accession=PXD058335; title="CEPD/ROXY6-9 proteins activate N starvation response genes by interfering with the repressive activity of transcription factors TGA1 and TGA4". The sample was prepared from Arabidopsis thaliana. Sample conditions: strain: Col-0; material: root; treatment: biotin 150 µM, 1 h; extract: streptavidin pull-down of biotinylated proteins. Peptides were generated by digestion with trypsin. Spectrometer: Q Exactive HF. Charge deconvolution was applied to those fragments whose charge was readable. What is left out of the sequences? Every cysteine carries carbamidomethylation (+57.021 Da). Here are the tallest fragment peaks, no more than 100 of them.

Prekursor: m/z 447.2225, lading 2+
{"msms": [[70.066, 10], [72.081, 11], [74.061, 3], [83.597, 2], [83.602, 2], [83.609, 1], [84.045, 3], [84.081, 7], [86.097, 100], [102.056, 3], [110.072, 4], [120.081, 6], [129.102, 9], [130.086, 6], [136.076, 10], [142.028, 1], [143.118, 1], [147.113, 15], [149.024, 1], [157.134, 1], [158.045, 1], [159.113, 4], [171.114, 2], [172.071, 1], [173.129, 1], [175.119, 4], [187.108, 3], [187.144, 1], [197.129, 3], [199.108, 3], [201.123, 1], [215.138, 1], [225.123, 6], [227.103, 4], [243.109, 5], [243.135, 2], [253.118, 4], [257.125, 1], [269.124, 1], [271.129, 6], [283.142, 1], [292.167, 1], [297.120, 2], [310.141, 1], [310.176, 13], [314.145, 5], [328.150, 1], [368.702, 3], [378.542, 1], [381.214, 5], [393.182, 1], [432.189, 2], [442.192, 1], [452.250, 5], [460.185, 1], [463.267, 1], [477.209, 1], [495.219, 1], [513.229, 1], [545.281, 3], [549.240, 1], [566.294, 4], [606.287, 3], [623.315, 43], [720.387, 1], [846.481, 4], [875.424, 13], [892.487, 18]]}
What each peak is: 147.113 = y(1) +K, 310.176 = y(2) +Y, 381.214 = y(3) +A, 452.250 = y(4) +A, 566.294 = y(5) +N, 623.315 = y(6) +G, 368.702 = y(7)++ +L, 158.045 = b(1) +[Formyl]-E, 271.129 = b(2) +L, 328.150 = b(3) +G, 442.192 = b(4) +N, 513.229 = b(5) +A, 129.102 = y(1)-H2O, 130.086 = y(1)-NH3, 292.167 = y(2)-H2O, 606.287 = y(6)-NH3, 253.118 = b(2)-H2O, 310.141 = b(3)-H2O, 495.219 = b(5)-H2O, 243.135 = a(2), 143.118 = internal LG-CO, 171.114 = internal LG, 172.071 = internal GN, 243.109 = internal GNA, 257.125 = internal NAA, 314.145 = internal GNAA, 84.045 = imm E-H2O, 84.081 = imm K-NH3, 86.097 = imm L/I, 102.056 = imm E, 136.076 = imm Y
Sequences that fit: {"[Formyl]-ELGNAAYK": "85%", "other": "15%"}
Modifications: formylation on the N-terminus
Theoretical neutral mass: 892.4290 Da
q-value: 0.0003
Observed mass: 892.430 Da
Residues whose order the peaks leave open: none